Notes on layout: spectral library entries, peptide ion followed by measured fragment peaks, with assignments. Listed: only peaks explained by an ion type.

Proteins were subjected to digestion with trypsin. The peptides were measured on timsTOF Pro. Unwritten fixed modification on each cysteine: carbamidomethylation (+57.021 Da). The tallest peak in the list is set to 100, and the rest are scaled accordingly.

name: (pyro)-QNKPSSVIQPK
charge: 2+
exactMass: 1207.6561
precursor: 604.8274
x: [855.482, 724.357, 492.294, 947.495, 758.431, 372.227, 706.347, 336.163, 597.297, 965.492, 625.294, 244.164, 485.304, 671.391, 838.472, 584.371]
intensity: [100, 63, 35, 35, 32, 30, 27, 25, 25, 25, 24, 22, 22, 22, 22, 20]
annotation: ["y_8", "b_7", "y_9 2+", "b_9-H2O", "y_7", "y_3", "b_7-H2O", "b_3-H2O", "a_6", "b_9", "b_6", "y_2", "y_4", "y_6", "y_8-NH3", "y_5"]
Match confidence: 0.99

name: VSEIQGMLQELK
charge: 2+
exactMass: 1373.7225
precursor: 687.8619
x: [818.437, 929.467, 761.419, 630.378, 946.502, 629.821, 517.308, 1059.575, 614.305, 500.265, 1257.645]
intensity: [100, 65, 54, 47, 41, 39, 30, 25, 18, 16, 16]
annotation: ["y_7", "y_8-NH3", "y_6", "y_5", "y_8", "y_11-NH3 2+", "y_4", "y_9", "b_6", "y_4-NH3", "y_11-H2O"]
Match confidence: 0.99